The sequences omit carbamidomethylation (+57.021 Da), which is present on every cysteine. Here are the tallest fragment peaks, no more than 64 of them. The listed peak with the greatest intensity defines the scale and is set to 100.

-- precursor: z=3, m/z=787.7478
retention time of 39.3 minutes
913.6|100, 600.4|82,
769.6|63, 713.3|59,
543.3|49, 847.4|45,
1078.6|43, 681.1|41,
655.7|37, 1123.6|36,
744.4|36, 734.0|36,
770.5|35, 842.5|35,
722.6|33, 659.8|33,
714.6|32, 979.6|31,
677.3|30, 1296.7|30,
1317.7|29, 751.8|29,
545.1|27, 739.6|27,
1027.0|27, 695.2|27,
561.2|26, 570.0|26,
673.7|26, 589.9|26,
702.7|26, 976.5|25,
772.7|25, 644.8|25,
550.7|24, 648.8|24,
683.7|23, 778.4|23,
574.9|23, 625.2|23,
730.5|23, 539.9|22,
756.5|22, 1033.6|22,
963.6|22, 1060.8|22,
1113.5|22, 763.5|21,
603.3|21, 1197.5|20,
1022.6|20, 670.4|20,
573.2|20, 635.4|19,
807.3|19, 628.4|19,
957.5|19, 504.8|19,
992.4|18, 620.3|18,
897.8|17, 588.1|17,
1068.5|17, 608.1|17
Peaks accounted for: y5 at 543.3, y6 at 600.4, b11²⁺ at 625.2, y7 at 713.3, y8 at 842.5, y9 at 913.6, b8 at 979.6, b9 at 1078.6
Best candidate: TLSEQQEYVVASIAEIGPVTAR, 90%
PTMs: none | Formula: C103H169N27O36 | Calculated monoisotopic mass: 2360.2224 Da | Observed mass: 2360.222 Da

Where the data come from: Experimental condition: run type: fraction series; organism: Candidatus Nanohaloarchaeum antarcticus with Halorubrum lacusprofundi (enrichment co-culture); material: cells (whole cell protein extract); extract: SDS-PAGE gel slice, in-gel trypsin digest; fraction: gel slice 95-175 kDa. Protease: trypsin. MS used: Orbitrap Fusion Lumos. Low-resolution MS/MS; allow 0.5 m/z on fragment masses.